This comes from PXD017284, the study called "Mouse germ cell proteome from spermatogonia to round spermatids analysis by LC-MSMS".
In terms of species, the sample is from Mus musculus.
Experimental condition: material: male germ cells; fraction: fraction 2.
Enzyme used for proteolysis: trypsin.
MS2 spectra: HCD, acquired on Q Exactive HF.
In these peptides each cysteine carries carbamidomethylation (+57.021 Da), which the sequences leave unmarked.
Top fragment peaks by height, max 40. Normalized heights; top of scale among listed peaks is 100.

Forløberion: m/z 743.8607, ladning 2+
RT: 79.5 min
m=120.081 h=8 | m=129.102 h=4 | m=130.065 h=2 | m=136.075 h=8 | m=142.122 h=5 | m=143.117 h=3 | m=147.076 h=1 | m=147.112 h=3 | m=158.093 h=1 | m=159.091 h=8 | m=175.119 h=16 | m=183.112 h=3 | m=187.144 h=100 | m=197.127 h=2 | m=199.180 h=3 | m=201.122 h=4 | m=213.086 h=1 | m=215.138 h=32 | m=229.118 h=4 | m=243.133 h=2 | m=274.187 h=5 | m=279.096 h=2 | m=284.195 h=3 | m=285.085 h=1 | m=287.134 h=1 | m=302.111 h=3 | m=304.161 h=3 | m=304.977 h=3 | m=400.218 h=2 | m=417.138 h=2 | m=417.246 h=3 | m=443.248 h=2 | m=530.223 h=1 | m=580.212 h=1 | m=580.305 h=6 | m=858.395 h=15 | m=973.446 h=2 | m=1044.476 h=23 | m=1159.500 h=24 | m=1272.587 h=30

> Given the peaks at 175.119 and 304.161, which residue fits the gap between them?
The match is glutamate (E): gap 129.042, residue mass 129.043.

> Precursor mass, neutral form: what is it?
Result 1485.707 Da; calc: (m/z − 1.00728) × 2.

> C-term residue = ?
Arginine, written R.

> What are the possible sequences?
* TILDWDYYIER | 99%

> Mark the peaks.
136.075  Imm-Y
158.093  y1-NH3
159.091  Imm-W
175.119  y1
187.144  a2
197.127  b2-H2O
201.122  int(LD-CO)
215.138  b2
229.118  int(LD)
243.133  int(IE)
279.096  int(DY)
287.134  y2-NH3
302.111  int(DW)
304.161  y2
400.218  y3-NH3
417.138  int(DWD)
417.246  y3
443.248  b4
530.223  int(LDWD)
580.305  y4
858.395  y6
1044.476  y7
1159.500  y8
1272.587  y9